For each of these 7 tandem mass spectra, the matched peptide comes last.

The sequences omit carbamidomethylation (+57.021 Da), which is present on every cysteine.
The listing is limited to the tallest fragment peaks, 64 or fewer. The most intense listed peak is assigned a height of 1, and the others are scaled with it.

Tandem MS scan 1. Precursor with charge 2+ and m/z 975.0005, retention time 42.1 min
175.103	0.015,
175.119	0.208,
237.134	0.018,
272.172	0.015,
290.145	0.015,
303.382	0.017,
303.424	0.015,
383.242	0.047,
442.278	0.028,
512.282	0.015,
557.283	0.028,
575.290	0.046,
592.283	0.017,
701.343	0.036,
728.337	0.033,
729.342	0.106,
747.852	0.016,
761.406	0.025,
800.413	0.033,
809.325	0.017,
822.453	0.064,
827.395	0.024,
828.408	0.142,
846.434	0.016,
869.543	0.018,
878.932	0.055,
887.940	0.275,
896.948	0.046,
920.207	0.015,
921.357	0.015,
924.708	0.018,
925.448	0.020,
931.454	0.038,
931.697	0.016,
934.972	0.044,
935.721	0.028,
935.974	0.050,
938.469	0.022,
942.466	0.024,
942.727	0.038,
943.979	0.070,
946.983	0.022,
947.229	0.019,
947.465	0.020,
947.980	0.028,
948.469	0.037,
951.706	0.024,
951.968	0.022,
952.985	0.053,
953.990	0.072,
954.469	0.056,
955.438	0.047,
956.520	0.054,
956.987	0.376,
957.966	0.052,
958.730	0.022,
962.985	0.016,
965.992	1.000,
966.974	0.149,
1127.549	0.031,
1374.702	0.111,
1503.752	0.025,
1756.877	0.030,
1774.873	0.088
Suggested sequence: TLARPGPEPAPATDERDR, highly likely, 90%
Labelled peaks:
- 175.119: y1
- 290.145: y2
- 575.290: y4
- 1127.549: y10
- 442.278: b4
- 822.453: b8
- 1374.702: b14
- 1503.752: b15
- 1774.873: b17
- 887.940: b17²⁺
- 557.283: y4-H2O
- 1756.877: b17-H2O
- 878.932: b17-H2O²⁺
- 965.992: precursor-H2O²⁺

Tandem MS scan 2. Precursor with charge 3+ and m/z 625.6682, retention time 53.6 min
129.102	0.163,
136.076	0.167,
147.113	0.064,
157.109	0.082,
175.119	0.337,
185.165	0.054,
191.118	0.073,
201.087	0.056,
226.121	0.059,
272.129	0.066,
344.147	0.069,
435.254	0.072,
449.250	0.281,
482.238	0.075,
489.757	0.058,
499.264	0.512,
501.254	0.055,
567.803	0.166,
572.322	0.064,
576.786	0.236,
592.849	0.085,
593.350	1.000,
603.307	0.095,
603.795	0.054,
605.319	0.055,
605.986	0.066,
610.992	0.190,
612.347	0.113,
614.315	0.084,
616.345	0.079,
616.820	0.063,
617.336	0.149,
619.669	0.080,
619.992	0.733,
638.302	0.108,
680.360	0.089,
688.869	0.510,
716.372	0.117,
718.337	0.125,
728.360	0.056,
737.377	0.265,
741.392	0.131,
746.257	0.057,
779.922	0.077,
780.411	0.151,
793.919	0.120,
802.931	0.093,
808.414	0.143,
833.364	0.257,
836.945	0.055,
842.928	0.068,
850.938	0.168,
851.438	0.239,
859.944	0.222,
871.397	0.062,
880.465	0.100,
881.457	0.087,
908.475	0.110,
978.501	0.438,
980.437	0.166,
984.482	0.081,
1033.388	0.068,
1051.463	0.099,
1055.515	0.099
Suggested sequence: RNLDIERPTYTNLNR, almost certain, 99%
Labelled peaks:
- 175.119: y1
- 617.336: y5
- 780.411: y6
- 881.457: y7
- 978.501: y8
- 489.757: y8²⁺
- 567.803: y9²⁺
- 688.869: y11²⁺
- 802.931: y13²⁺
- 859.944: y14²⁺
- 499.264: b4
- 612.347: b5
- 741.392: b6
- 449.250: b7²⁺
- 680.360: b11²⁺
- 737.377: b12²⁺
- 793.919: b13²⁺
- 850.938: b14²⁺
- 157.109: y1-H2O
- 851.438: y14-NH3²⁺
- 482.238: b4-NH3
- 880.465: b7-NH3
- 728.360: b12-H2O²⁺
- 619.669: precursor-H2O³⁺
- 619.992: precursor-NH3³⁺
- 136.076: imm(Y)

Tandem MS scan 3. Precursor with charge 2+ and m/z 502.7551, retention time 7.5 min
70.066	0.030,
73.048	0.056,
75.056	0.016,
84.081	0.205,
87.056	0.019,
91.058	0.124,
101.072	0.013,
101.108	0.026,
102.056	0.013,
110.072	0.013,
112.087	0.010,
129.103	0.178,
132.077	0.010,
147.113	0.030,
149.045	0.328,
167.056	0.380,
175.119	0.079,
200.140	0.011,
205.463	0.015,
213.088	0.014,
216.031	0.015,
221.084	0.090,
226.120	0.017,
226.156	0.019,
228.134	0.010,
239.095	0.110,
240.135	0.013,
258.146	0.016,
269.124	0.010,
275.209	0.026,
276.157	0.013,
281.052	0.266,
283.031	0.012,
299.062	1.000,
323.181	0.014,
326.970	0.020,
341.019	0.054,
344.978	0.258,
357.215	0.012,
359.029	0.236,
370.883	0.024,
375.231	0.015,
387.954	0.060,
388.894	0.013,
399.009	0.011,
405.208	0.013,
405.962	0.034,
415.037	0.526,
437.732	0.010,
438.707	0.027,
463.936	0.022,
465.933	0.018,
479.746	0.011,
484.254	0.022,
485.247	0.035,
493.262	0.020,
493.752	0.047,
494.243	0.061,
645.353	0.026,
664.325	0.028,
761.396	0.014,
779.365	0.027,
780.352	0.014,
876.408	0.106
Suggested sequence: KPDSTATER, highly likely, 90%
Labelled peaks:
- 175.119: y1
- 405.208: y3
- 664.325: y6
- 779.365: y7
- 876.408: y8
- 438.707: y8²⁺
- 226.156: b2
- 101.108: a1
- 493.752: precursor-H2O²⁺
- 494.243: precursor-NH3²⁺
- 70.066: imm(P)
- 84.081: imm(K-NH3)
- 102.056: imm(E)
- 112.087: imm(R-NH3)

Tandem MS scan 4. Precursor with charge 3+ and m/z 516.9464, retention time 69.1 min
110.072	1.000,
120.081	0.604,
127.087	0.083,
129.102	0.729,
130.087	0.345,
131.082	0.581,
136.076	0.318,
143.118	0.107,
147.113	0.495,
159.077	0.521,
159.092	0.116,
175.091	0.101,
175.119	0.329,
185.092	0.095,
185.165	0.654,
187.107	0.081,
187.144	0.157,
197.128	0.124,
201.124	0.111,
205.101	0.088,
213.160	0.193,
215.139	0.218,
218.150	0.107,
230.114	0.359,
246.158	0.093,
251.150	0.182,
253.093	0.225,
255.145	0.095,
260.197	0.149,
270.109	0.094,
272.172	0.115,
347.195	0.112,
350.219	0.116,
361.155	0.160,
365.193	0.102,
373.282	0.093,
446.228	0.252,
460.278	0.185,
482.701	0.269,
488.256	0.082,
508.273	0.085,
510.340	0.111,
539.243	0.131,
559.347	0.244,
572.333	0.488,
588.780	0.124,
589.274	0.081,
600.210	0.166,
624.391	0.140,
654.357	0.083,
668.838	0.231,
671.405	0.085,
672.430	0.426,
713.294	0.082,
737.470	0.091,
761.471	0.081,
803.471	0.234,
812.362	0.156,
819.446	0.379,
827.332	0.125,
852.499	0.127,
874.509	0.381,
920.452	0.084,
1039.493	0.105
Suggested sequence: VLHDTMDLNHLLK, almost certain, 99%
Labelled peaks:
- 147.113: y1
- 260.197: y2
- 373.282: y3
- 187.144: y3²⁺
- 510.340: y4
- 624.391: y5
- 737.470: y6
- 852.499: y7
- 668.838: y11²⁺
- 446.228: y11³⁺
- 213.160: b2
- 350.219: b3
- 812.362: b7
- 1039.493: b9
- 588.780: b10²⁺
- 129.102: y1-H2O
- 130.087: y1-NH3
- 185.165: a2
- 365.193: internal LNH
- 110.072: imm(H)

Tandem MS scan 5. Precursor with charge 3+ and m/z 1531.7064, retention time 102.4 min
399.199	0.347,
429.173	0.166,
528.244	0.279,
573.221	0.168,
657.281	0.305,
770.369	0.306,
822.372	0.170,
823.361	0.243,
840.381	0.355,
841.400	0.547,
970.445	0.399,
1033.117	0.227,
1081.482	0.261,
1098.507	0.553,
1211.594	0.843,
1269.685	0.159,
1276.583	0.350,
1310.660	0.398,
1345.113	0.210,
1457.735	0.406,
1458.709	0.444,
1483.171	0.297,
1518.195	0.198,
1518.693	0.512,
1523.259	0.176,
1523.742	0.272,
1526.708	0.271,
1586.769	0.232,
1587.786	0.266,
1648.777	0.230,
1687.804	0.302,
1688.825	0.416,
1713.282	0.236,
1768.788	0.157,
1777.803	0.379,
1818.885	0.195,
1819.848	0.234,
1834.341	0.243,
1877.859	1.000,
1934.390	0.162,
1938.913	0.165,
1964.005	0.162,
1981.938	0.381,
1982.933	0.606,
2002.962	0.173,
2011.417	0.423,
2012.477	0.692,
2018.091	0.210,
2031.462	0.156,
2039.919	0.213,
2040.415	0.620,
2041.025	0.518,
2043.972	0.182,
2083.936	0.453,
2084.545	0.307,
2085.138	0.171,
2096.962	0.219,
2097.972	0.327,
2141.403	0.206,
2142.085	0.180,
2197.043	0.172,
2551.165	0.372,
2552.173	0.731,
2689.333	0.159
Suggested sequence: ANQDSGPGLSLEEFIAFEHPEEVDYMTEFVIQEALEEHDK, almost certain, 99%
Labelled peaks:
- 399.199: y3
- 528.244: y4
- 657.281: y5
- 770.369: y6
- 841.400: y7
- 970.445: y8
- 1098.507: y9
- 1211.594: y10
- 1310.660: y11
- 1457.735: y12
- 1586.769: y13
- 1687.804: y14
- 1818.885: y15
- 1981.938: y16
- 2096.962: y17
- 2551.165: y21
- 1518.195: y25²⁺
- 429.173: b4
- 573.221: b6
- 840.381: b9
- 2097.972: b37²⁺
- 1081.482: y9-NH3
- 1768.788: y29-NH3²⁺
- 822.372: b9-H2O
- 823.361: b9-NH3
- 1518.693: y25²⁺ M+1
- 1982.933: y16 M+1
- 2552.173: y21 M+1

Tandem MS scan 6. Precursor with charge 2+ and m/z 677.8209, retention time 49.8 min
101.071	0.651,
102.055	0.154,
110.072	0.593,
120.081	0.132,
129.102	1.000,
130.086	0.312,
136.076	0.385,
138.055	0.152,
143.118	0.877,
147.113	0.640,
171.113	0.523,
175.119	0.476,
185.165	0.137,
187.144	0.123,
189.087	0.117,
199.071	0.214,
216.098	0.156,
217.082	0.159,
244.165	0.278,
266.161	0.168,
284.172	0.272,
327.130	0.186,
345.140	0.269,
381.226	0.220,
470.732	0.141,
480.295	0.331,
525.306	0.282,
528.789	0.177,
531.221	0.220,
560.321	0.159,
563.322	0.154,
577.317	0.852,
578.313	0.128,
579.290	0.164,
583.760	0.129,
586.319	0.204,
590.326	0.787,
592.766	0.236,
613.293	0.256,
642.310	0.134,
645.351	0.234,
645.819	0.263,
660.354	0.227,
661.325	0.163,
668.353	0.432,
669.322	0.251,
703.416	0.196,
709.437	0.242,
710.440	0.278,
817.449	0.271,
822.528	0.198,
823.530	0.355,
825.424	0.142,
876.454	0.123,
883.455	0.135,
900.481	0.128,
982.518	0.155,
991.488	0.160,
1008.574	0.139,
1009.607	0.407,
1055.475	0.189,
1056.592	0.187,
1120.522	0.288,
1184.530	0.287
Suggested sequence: AVEDDFVEM(ox)RK, almost certain, 99%
Labelled peaks:
- 147.113: y1
- 579.290: y4
- 825.424: y6
- 470.732: y7²⁺
- 1055.475: y8
- 1184.530: y9
- 592.766: y9²⁺
- 642.310: y10²⁺
- 171.113: b2
- 129.102: y1-H2O
- 130.086: y1-NH3
- 660.354: y5-H2O
- 661.325: y5-NH3
- 876.454: y7-CH4SO
- 991.488: y8-CH4SO
- 1120.522: y9-CH4SO
- 583.760: y9-H2O²⁺
- 143.118: a2
- 645.819: precursor-CH4SO²⁺
- 102.055: imm(E)
- 120.081: imm(F)

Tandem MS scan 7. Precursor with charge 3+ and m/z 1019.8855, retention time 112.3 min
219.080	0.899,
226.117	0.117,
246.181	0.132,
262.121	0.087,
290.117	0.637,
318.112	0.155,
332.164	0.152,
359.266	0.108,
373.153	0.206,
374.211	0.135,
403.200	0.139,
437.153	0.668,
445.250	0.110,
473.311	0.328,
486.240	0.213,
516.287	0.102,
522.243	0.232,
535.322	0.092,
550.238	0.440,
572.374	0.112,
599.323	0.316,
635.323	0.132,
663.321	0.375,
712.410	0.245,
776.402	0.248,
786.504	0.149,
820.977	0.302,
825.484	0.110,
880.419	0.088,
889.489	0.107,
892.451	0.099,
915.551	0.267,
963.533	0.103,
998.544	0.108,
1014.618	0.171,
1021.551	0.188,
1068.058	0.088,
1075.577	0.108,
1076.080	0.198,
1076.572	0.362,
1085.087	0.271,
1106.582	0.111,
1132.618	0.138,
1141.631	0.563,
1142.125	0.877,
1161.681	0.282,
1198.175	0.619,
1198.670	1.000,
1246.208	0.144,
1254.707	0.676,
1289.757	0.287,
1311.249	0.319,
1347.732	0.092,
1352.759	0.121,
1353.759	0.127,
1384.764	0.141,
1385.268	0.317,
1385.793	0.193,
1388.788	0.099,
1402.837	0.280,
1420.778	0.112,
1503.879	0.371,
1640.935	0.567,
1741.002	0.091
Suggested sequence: M(ox)AAM(ox)ILLIQDDAVHTLQFVETLVNLVK, almost certain, 99%
Labelled peaks:
- 246.181: y2
- 359.266: y3
- 473.311: y4
- 572.374: y5
- 786.504: y7
- 915.551: y8
- 1014.618: y9
- 1161.681: y10
- 1289.757: y11
- 1402.837: y12
- 1503.879: y13
- 1640.935: y14
- 820.977: y14²⁺
- 963.533: y17²⁺
- 1085.087: y19²⁺
- 1141.631: y20²⁺
- 1198.175: y21²⁺
- 1254.707: y22²⁺
- 1311.249: y23²⁺
- 1384.764: y24²⁺
- 219.080: b2
- 290.117: b3
- 437.153: b4
- 550.238: b5
- 663.321: b6
- 776.402: b7
- 889.489: b8
- 1385.793: y12-NH3
- 1076.080: y19-H2O²⁺
- 1076.572: y19-NH3²⁺
- 1132.618: y20-H2O²⁺
- 1246.208: y22-NH3²⁺
- 226.117: b3-CH4SO
- 373.153: b4-CH4SO
- 486.240: b5-CH4SO
- 599.323: b6-CH4SO
- 712.410: b7-CH4SO
- 262.121: a3
- 522.243: a5
- 635.323: a6
- 998.544: precursor-CH4SO³⁺
- 332.164: internal AM(ox)I
- 374.211: internal M(ox)IL
- 403.200: internal AAM(ox)I
- 445.250: internal AM(ox)IL
- 1142.125: y20²⁺ M+1
- 1198.670: y21²⁺ M+1
- 1385.268: y24²⁺ M+1

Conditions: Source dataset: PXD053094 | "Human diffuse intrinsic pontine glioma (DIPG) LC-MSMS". Taxonomy: Homo sapiens. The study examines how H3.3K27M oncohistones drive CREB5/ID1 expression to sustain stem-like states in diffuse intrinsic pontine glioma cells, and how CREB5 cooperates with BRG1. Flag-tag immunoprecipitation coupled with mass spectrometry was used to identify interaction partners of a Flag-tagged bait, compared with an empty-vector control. Sample conditions: material: anti-Flag immunoprecipitate from whole-cell lysate; extract: Flag affinity pull-down, SDS-PAGE gel bands. The proteins underwent trypsin digestion. Mass spectrometer Q Exactive HF, fragmentation HCD.